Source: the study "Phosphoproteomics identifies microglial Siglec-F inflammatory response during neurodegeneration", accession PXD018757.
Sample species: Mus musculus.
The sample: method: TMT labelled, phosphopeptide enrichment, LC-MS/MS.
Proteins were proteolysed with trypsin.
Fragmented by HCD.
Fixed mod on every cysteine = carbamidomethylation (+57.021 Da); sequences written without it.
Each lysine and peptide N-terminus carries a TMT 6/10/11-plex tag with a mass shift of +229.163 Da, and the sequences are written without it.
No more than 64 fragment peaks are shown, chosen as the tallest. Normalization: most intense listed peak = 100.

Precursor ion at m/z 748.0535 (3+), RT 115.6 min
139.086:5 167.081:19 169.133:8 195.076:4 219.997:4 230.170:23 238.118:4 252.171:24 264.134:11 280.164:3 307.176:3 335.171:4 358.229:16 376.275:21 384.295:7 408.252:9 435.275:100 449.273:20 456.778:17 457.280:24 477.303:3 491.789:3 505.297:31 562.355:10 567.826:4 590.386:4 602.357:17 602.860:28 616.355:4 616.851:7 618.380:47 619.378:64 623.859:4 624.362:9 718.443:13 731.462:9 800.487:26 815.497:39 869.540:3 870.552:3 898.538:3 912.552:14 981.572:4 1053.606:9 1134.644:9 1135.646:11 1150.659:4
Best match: QFLIS[+79.9663]PPAS[+79.9663]PPVGWK - 0.99
Mods: phosphorylation on S5 and phosphorylation on S9
Molecular formula: C95[13C]8H160N20[15N]2O29P2
Calculated mass: 2241.1406 Da
Precursor mass error: -0.9 ppm
Share of listed intensity explained: 50%
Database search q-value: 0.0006
Fragment matches:
y1: 376.275
y2: 562.355
y3: 619.378
y4: 718.443
y5: 815.497
y5++: 408.252
y6: 912.552
y6++: 456.778
b1: 358.229
b2: 505.297
b3: 618.380
b4: 731.462
y7-H3PO4: 981.572
y10-H3PO4++: 623.859
b5-H3PO4: 800.487
a2: 477.303
a3: 590.386
cleaved tag: 230.170